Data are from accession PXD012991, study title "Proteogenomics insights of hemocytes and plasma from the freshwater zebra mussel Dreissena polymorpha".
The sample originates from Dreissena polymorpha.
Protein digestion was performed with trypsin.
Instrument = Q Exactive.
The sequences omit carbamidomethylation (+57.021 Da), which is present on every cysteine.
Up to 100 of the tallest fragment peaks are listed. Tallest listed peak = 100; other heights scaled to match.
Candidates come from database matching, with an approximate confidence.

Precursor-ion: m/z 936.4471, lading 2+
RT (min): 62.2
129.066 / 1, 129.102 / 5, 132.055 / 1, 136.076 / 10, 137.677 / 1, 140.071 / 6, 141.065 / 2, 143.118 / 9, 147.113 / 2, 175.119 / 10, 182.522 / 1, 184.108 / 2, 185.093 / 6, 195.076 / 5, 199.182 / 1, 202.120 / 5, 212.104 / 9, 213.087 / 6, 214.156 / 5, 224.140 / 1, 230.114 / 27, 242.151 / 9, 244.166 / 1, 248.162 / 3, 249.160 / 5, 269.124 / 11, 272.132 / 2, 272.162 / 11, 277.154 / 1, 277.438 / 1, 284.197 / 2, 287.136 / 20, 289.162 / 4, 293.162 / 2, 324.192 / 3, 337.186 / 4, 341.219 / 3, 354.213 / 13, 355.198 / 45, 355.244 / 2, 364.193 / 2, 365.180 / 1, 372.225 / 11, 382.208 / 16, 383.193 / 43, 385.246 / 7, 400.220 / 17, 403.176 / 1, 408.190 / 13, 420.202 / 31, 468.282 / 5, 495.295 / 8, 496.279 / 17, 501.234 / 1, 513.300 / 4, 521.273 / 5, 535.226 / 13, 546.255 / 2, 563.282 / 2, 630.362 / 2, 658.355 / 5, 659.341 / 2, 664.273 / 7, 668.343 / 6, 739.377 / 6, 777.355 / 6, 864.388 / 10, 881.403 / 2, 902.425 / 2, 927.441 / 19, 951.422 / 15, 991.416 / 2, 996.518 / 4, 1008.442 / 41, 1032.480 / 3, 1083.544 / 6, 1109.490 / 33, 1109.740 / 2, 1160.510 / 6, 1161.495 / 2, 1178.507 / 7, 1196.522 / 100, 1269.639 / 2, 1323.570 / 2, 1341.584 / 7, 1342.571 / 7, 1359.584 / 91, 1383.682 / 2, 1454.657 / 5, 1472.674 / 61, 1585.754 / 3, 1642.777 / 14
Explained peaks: 136.076 = imm Y, 175.119 = y1, 202.120 = a2, 212.104 = b2-18, 213.087 = b2-17, 230.114 = b2, 249.160 = int(LY-28), 269.124 = b3-18, 272.162 = int(TGI), 277.154 = int(LY), 284.197 = int(GIL), 287.136 = b3, 289.162 = y2, 372.225 = a4, 382.208 = b4-18, 383.193 = b4-17, 385.246 = int(TGIL), 400.220 = b4, 403.176 = y3-17, 420.202 = y3, 495.295 = b5-18, 496.279 = b5-17, 513.300 = b5, 535.226 = y4, 658.355 = b6-18, 659.341 = b6-17, 664.273 = y5, 777.355 = y6, 864.388 = y7, 927.441 = parent-18^2+, 951.422 = y8, 991.416 = y9-17, 1008.442 = y9, 1109.490 = y10, 1178.507 = y11-18, 1196.522 = y11, 1341.584 = y12-18, 1342.571 = y12-17, 1359.584 = y12, 1454.657 = y13-18, 1472.674 = y13, 1585.754 = y14, 1642.777 = y15
Proposed peptide: QTGILYSTGSSLEDMNR
Assignment confidence: confident
Theoretical neutral mass: 1870.8731 Da; Matched intensity: 77%; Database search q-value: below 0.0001; From protein: Fascin (DPMN_023724, A0A9D4LMM8); Species: Dreissena polymorpha; Measured neutral mass: 1870.880 Da